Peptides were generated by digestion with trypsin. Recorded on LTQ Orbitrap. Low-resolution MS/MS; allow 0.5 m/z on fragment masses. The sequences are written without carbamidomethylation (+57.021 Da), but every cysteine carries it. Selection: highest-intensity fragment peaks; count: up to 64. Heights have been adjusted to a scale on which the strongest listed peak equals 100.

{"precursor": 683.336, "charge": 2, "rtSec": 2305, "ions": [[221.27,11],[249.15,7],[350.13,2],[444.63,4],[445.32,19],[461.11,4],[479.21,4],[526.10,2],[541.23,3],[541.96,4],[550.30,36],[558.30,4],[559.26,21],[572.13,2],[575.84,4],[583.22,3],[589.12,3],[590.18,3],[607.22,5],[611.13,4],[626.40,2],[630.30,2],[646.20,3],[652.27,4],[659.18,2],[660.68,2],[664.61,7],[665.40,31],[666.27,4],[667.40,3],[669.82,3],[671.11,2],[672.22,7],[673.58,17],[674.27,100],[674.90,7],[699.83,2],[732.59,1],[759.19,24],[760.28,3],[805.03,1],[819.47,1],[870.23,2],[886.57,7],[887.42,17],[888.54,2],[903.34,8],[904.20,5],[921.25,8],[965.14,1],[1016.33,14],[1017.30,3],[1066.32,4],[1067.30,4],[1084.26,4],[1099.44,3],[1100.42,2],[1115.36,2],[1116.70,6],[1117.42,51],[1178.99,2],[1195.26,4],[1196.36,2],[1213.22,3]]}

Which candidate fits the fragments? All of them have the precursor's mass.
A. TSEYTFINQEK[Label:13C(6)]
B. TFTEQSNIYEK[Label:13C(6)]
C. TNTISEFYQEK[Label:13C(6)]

Answer: B

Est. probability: 0.99
Peaks accounted for: 445.32 is y3 | 558.30 is y4 | 672.22 is y5 | 759.19 is y6 | 887.42 is y7 | 1016.33 is y8 | 1117.42 is y9 | 559.26 is y9^2+ | 249.15 is b2 | 479.21 is b4 | 607.22 is b5 | 921.25 is b8 | 1084.26 is b9 | 541.23 is y4-NH3 | 1099.44 is y9-H2O | 550.30 is y9-H2O^2+ | 461.11 is b4-H2O | 589.12 is b5-H2O | 903.34 is b8-H2O | 1066.32 is b9-H2O | 221.27 is a2 | 674.27 is prec-H2O^2+ | 760.28 is y6 M+1 | 888.54 is y7 M+1 | 1017.30 is y8 M+1